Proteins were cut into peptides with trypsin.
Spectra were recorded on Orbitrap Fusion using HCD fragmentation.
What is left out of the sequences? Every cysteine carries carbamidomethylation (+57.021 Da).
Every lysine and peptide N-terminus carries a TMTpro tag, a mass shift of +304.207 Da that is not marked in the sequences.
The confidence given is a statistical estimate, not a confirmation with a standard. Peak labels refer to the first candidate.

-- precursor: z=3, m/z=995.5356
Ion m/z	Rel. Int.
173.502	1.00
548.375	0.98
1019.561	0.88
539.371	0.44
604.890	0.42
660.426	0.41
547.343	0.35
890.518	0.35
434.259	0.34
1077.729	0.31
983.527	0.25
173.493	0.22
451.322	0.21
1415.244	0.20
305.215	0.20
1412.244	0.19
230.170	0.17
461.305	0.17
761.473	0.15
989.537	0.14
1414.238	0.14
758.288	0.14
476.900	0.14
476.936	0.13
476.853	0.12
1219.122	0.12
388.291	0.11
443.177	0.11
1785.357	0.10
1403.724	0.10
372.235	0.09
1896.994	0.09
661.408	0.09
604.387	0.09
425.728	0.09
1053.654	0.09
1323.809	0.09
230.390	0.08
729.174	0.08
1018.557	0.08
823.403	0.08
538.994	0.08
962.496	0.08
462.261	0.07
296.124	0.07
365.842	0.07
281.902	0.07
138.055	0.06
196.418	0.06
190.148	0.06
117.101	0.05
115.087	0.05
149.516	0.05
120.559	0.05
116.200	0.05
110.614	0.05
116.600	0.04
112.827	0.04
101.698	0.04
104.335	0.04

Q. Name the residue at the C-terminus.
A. Lysine, written K.

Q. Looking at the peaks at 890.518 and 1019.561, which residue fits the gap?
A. Gap of 129.043 observed, consistent with residue mass 129.043 for glutamate (E).

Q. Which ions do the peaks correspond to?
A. 451.322 y1 +K, 548.375 y2 +P, 1077.729 y4 +PK, 539.371 y4²⁺, 604.890 y5²⁺ +M, 1323.809 y6 +D, 983.527 y12²⁺, 434.259 b1 +E, 547.343 b2 +I, 660.426 b3 +I, 761.473 b4 +T, 890.518 b5 +E, 1019.561 b6 +E, 1219.122 b16²⁺, 989.537 precursor-H2O³⁺, 443.177 EEPS internal, 661.408 MPK internal, 305.215 cleaved tag

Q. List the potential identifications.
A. EIITEEPSEEEADMPKPK
Probability correct: 0.99

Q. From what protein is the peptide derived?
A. Nucleolar RNA helicase 2 (Ddx21, Q9JIK5), residues 111 to 128.

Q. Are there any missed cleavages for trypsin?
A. No missed sites.